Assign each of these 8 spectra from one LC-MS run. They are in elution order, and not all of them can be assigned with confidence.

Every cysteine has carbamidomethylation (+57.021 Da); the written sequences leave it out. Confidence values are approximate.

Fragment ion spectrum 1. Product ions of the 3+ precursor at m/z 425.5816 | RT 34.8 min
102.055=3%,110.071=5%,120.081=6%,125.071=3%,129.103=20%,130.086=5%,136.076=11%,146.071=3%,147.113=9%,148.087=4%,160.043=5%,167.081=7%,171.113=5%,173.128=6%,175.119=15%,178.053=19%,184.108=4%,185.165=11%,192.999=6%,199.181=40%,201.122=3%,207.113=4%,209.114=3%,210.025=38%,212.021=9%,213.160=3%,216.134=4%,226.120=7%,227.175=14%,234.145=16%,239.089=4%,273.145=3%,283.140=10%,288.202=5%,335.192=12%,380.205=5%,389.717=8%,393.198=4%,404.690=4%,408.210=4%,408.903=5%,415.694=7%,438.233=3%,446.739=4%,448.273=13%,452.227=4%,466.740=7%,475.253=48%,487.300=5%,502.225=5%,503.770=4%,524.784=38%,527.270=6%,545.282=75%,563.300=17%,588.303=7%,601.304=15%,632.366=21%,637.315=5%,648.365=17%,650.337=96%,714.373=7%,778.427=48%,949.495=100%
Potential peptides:
1. LLVGNKSDLTSK, probability 0.99
Mods: none
Calculated monoisotopic mass: 1273.7242 Da
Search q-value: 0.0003
Fragment annotation:
y1-H2O 129.103
y1-NH3 130.086
y1 147.113
int LV-CO 185.165
a2 199.181
int LV 213.160
y2-H2O 216.134
b2 227.175
y2 234.145
y5-H2O²⁺ 273.145
y3 335.192
y7²⁺ 389.717
y8-NH3²⁺ 438.233
y8²⁺ 446.739
y4 448.273
y9-NH3²⁺ 466.740
y9²⁺ 475.253
y10²⁺ 524.784
y5 563.300
y6 650.337
y7 778.427
y9 949.495

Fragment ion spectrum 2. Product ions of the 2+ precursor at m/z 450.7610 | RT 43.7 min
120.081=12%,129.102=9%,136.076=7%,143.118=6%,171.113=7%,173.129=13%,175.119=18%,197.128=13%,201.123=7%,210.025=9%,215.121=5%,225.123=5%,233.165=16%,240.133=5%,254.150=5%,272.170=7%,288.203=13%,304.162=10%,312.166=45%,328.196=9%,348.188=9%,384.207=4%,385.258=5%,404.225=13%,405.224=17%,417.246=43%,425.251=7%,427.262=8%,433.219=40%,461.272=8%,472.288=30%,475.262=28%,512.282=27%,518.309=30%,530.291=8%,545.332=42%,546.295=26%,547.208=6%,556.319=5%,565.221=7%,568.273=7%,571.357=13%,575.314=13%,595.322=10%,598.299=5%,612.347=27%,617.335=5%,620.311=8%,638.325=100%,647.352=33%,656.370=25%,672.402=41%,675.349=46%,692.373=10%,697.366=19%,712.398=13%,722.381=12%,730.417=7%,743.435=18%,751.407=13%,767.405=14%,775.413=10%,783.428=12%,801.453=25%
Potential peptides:
1. VALAELER, probability 0.99
Mods: none
Calculated monoisotopic mass: 899.5076 Da
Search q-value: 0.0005
Fragment annotation:
a2 143.118
b2 171.113
y1 175.119
y2 304.162
y3 417.246
y4 546.295
y5 617.335
y6-H2O 712.398
y6 730.417
y7-H2O 783.428
y7 801.453

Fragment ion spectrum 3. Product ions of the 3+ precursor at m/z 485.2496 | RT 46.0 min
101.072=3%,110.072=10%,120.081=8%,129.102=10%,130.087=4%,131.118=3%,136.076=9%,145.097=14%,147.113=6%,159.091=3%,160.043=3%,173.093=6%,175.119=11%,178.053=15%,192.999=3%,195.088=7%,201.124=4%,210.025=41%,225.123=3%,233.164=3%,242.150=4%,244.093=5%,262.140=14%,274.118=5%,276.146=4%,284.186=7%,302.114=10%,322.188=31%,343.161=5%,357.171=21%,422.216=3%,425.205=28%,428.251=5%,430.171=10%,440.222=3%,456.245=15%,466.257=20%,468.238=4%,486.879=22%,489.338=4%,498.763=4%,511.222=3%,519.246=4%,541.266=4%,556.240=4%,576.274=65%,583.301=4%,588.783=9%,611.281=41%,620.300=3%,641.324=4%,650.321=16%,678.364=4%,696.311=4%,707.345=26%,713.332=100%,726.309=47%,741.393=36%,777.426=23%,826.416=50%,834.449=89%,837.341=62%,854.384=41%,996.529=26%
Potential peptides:
1. TAGDLGLIHGTNER, probability 0.99
Mods: none
Calculated monoisotopic mass: 1452.7321 Da
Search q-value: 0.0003
Fragment annotation:
imm H 110.072
a2 145.097
b2 173.093
y1 175.119
int AGD 244.093
int GDLG 343.161
y6²⁺ 357.171
b5-H2O 440.222
y9²⁺ 498.763
y4 519.246
y5 576.274
y12²⁺ 641.324
y6-NH3 696.311
y6 713.332
y7 826.416
y9 996.529

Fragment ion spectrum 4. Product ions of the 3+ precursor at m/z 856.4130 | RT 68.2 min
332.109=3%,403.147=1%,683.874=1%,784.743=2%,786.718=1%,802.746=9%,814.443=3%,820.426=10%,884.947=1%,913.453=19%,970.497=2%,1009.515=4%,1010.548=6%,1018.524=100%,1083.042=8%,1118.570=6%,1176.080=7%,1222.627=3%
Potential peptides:
1. SEDAEPIGEGSEAREPVPVAESVGR, probability 0.90
Mods: none
Calculated monoisotopic mass: 2566.2147 Da
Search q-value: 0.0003
Fragment annotation:
b3 332.109
b4 403.147
y13²⁺ 683.874
y8 814.443
y16²⁺ 820.426
y17²⁺ 884.947
y18²⁺ 913.453
y20-H2O²⁺ 1009.515
y20²⁺ 1018.524
y21²⁺ 1083.042
y22²⁺ 1118.570
y23²⁺ 1176.080

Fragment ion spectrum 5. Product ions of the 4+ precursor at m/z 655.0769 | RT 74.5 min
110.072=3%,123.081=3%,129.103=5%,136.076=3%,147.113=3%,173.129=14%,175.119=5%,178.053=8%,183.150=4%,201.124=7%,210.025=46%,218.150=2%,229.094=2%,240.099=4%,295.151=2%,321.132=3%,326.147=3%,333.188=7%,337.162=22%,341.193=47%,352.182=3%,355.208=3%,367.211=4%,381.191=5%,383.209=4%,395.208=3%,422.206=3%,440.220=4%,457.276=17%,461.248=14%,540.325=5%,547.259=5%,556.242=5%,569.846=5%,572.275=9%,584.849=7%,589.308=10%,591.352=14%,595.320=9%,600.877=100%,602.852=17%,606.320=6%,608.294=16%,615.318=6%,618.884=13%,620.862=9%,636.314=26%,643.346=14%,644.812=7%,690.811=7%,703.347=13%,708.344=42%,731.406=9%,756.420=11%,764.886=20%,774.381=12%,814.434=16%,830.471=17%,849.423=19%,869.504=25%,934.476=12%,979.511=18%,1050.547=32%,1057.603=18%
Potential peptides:
1. SLVTGHPEIDTHQIVSEANQQSAR, probability 0.90
Mods: none
Calculated monoisotopic mass: 2616.2892 Da
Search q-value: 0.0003
Fragment annotation:
imm H 110.072
a2 173.129
y1 175.119
b2 201.124
y5²⁺ 295.151
y3 333.188
y6²⁺ 352.182
y4 461.248
y5-NH3 572.275
y5 589.308
b6 595.320
b17³⁺ 615.318
y6 703.347
b13²⁺ 708.344
b14²⁺ 764.886
y7 774.381
b15²⁺ 814.434
b16-NH3²⁺ 849.423

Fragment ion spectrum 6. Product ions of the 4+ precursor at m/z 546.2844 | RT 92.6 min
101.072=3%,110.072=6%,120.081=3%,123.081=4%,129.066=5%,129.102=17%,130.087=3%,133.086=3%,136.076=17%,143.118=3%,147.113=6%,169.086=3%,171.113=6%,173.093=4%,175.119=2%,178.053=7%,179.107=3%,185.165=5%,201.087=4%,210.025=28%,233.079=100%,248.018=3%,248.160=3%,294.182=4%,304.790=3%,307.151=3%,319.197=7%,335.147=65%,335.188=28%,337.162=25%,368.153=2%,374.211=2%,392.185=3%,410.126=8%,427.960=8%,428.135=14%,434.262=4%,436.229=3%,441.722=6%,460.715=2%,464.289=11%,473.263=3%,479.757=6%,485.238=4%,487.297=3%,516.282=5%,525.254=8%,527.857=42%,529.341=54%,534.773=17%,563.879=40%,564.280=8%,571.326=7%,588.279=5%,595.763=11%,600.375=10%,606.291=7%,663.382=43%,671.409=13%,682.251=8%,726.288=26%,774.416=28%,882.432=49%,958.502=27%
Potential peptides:
1. GAADKYYDLVKSTAQHVTSK, probability 0.90
Mods: none
Calculated monoisotopic mass: 2181.1066 Da
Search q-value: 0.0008
Fragment annotation:
a2 101.072
imm H 110.072
b2 129.066
y1-H2O 129.102
y1-NH3 130.087
imm Y 136.076
y1 147.113
y3 335.188
y4 434.262
y8²⁺ 436.229
y9²⁺ 479.757
y5 571.326
b6-H2O 588.279
b6 606.291
y9 958.502

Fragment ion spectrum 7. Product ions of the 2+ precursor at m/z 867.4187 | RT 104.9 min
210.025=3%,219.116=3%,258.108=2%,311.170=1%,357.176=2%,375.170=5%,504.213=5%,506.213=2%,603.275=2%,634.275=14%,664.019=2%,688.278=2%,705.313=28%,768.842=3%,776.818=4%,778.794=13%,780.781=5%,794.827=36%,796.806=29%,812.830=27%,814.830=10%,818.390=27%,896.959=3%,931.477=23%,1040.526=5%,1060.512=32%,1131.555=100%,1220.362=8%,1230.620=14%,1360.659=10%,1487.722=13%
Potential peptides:
1. M(ox)VQEVAELIAGACGGGR, probability 0.99
Mods: oxidation on M1
Calculated monoisotopic mass: 1732.8236 Da
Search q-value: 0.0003
Fragment annotation:
a2 219.116
int QE 258.108
b3-CH4SO 311.170
int VQE 357.176
b3 375.170
b4 504.213
y5 506.213
b5 603.275
y7 634.275
y8-NH3 688.278
y8 705.313
y9 818.390
y10 931.477
y11 1060.512
y12 1131.555
y13 1230.620
y15 1487.722

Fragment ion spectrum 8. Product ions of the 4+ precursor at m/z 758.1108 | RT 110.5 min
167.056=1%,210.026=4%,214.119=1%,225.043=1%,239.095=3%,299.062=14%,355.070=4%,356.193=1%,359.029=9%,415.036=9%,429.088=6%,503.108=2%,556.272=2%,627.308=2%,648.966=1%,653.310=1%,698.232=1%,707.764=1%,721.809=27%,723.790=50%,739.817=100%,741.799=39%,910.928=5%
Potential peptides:
1. AAAAAAEAVNAAVEAAADEQQQQEETTDKK, probability 0.60
Fragment annotation:
b3 214.119
b5 356.193
b7 556.272
b8 627.308

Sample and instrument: The sample was prepared from Chlamydomonas reinhardtii. Lipid droplets were isolated from nitrogen-starved Chlamydomonas reinhardtii wild type and two abhd1 insertional knockout mutants. Label-free proteomics compares the LD protein composition between the mutants and wild type, with three replicates each. Recorded for this sample: material: isolated lipid droplets; treatment: nitrogen starvation; genotype: abhd1-1 knockout. The proteins were cleaved with trypsin. Acquired on Q Exactive HF.